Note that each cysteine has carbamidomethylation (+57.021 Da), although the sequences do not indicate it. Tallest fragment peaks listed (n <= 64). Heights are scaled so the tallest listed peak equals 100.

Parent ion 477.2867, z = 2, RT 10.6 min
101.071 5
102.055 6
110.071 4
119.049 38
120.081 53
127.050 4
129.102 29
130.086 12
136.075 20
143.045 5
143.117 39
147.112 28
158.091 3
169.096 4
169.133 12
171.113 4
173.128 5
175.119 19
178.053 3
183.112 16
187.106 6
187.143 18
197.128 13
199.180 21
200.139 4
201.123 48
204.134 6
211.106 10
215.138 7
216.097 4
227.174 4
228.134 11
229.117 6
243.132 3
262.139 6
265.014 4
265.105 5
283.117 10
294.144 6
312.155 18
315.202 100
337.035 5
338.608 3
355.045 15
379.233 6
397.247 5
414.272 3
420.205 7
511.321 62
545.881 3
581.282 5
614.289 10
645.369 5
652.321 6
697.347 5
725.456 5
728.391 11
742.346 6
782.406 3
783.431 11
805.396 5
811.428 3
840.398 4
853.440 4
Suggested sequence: EVTIPVPAK
Confidence in the match: almost certain, 98%
Modifications: none
Molecular formula: C44H76N10O13
Monoisotopic mass: 952.5593 Da
Share of listed intensity explained: 42%
Cleavages seen: 5 of 8
Residues the ladder does not order: E1-V2, T3-I4, P7-A8
Annotation:
101.071 5 ?
102.055 6 a(1)
110.071 4 ?
119.049 38 ?
120.081 53 ?
127.050 4 ?
129.102 29 y(1)-H2O
130.086 12 y(1)-NH3
136.075 20 ?
143.045 5 ?
143.117 39 ?
147.112 28 y(1)
158.091 3 ?
169.096 4 ?
169.133 12 ?
171.113 4 ?
173.128 5 ?
175.119 19 ?
178.053 3 ?
183.112 16 ?
187.106 6 ?
187.143 18 ?
197.128 13 ?
199.180 21 ?
200.139 4 y(2)-H2O
201.123 48 a(2)
204.134 6 ?
211.106 10 b(2)-H2O
215.138 7 ?
216.097 4 ?
227.174 4 ?
228.134 11 ?
229.117 6 b(2)
243.132 3 ?
262.139 6 ?
265.014 4 ?
265.105 5 ?
283.117 10 ?
294.144 6 ?
312.155 18 b(3)-H2O
315.202 100 y(3)
337.035 5 ?
338.608 3 ?
355.045 15 ?
379.233 6 ?
397.247 5 y(4)-NH3
414.272 3 y(4)
420.205 7 ?
511.321 62 y(5)
545.881 3 ?
581.282 5 ?
614.289 10 ?
645.369 5 ?
652.321 6 ?
697.347 5 ?
725.456 5 y(7)
728.391 11 ?
742.346 6 ?
782.406 3 ?
783.431 11 ?
805.396 5 ?
811.428 3 ?
840.398 4 ?
853.440 4 ?

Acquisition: Organisms in this study: Dictyostelium discoideum and Salmonella enterica subsp. enterica serovar Typhimurium str. 14028S. Sample details: fraction: gel slice 4. Proteolytic enzyme: trypsin. For these measurements the instrument was Q Exactive and fragmentation was done by HCD.